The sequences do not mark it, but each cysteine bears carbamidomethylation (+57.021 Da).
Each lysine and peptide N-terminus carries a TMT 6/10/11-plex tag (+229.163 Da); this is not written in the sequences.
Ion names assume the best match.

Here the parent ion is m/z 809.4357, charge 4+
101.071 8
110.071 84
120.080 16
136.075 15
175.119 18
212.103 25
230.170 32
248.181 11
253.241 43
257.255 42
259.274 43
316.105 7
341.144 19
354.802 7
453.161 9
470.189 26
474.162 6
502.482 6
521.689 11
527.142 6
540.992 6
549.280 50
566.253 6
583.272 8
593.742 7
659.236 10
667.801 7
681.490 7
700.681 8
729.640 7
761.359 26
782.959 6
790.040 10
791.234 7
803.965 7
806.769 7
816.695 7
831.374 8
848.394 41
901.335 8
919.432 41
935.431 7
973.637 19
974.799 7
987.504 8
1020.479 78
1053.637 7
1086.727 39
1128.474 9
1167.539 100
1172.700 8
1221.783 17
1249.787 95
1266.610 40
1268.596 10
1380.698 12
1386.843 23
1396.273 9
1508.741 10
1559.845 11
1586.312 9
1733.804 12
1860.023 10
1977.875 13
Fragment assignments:
ion	m/z
y1	175.12
y4	549.28
y6	761.36
y7	848.39
y8	919.43
y9	1020.48
y10	1167.54
y11	1266.61
y13	1508.74
b5	973.64
b6	1086.73
b7	1249.79
b8	1386.84
y7-NH3	831.37
y15-H2O	1733.80
PN internal	212.10
PNE internal	341.14
PNEE internal	470.19
PDCT internal	474.16
PNEEL internal	583.27
imm. H	110.07
imm. F	120.08
imm. Y	136.08
cleaved tag	230.17
Best match: KVTSVIYHPNEELVFTASPDCTIR, 99%
Modified residues: only the fixed ones; Formula: C139[13C]8H234N34[15N]2O43S; Bond coverage: 13 of 23; Taxon: Mytilus galloprovincialis; Precursor neutral mass: 3233.714 Da; Residues the ladder does not order: K1-V5, P9-E11, E12-L13, P19-D20, C21-I23

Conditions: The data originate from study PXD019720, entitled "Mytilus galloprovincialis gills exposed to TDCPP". The origin of the sample is Mytilus galloprovincialis. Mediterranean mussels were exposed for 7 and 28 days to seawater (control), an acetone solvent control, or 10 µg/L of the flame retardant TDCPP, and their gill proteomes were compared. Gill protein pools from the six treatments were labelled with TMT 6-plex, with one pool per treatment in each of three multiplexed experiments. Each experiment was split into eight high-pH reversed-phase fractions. Sample details: run type: fraction series; material: gills; mixed conditions: control, solvent control (acetone) and TDCPP 10 µg/L at 7 and 28 days; extract: high pH reversed-phase peptide fraction; fraction: fraction 7. Digestion protease: trypsin. Spectra were acquired on LTQ Orbitrap Elite.